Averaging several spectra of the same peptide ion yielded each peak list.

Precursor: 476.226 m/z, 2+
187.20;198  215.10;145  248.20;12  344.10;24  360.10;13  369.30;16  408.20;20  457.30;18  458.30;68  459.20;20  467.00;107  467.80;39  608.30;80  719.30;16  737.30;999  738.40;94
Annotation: [(737.30, "y6"), (187.20, "a2"), (215.10, "b2"), (467.00, "p-H2O²⁺"), (738.40, "y6 M+1"), (608.30, "y5"), (344.10, "b3"), (408.20, "y3"), (719.30, "y6-H2O"), (248.20, "y2")]
Sequence: TIEEAC(cam)TK - firm
Mods: carbamidomethylation on C6
Monoisotopic mass: 950.4379 Da
Taxon: Schizosaccharomyces pombe
Stretches of unproven order: T1-I2, E4-A5, T7-K8

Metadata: The sample was taken from Schizosaccharomyces pombe. Fragmentation technique: CID. MS2 resolution: low (0.5 m/z tolerance).